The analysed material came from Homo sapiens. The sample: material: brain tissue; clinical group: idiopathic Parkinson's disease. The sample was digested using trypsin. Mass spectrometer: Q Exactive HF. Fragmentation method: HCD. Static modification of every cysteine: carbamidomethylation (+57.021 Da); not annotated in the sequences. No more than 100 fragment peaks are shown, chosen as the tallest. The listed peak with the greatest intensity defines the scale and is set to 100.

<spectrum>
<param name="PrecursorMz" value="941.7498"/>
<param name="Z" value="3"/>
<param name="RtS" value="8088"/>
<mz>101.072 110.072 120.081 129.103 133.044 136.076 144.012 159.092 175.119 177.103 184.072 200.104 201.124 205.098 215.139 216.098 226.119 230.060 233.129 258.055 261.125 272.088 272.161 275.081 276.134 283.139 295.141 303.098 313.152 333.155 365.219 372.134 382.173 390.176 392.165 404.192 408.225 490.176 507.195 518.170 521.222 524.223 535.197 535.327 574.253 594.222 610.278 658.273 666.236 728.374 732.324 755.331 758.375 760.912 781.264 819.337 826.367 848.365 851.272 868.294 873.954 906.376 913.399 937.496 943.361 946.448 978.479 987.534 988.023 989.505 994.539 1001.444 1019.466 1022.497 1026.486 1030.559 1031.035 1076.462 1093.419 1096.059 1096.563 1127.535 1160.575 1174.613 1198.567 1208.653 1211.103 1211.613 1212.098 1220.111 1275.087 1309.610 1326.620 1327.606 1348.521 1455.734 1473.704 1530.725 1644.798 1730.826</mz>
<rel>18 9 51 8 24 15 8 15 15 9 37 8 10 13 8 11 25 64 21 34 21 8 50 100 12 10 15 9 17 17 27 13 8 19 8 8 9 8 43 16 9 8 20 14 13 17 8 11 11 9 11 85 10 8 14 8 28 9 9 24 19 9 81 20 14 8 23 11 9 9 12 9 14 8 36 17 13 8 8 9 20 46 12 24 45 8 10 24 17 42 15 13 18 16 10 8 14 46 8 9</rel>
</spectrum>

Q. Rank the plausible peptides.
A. CNPYMDSPQSIGFQATISAPHMHAY - 99%

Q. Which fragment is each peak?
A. 101.072 Q immonium, 110.072 H immonium, 120.081 F immonium, 133.044 a1, 136.076 Y immonium, 177.103 int GF-CO, 200.104 int QA, 201.124 int SI, 205.098 int GF, 215.139 int TI, 216.098 int QS, 226.119 int PQ, 233.129 int PY-CO, 258.055 b2-NH3, 261.125 int PY, 272.161 int ISA, 275.081 b2, 276.134 int FQ, 295.141 int SPQ-H2O, 313.152 int SPQ, 333.155 int GFQ, 372.134 b3, 390.176 y3, 392.165 int PYM, 404.192 int GFQA, 507.195 int PYMD, 518.170 b4-NH3, 521.222 y4, 535.197 b4, 574.253 int PHMHA, 594.222 int PYMDS, 658.273 y5, 666.236 b5, 755.331 y6, 781.264 b6, 826.367 y7, 851.272 b7-NH3, 868.294 b7, 913.399 y8, 978.479 y18++, 1026.486 y9, 1093.419 b9, 1127.535 y10, 1198.567 y11, 1275.087 y23++, 1309.610 y12-NH3, 1326.620 y12, 1473.704 y13, 1530.725 y14, 1730.826 y16

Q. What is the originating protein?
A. Protein-L-isoaspartate(D-aspartate) O-methyltransferase (PCMT1, P22061), residues 43 to 67.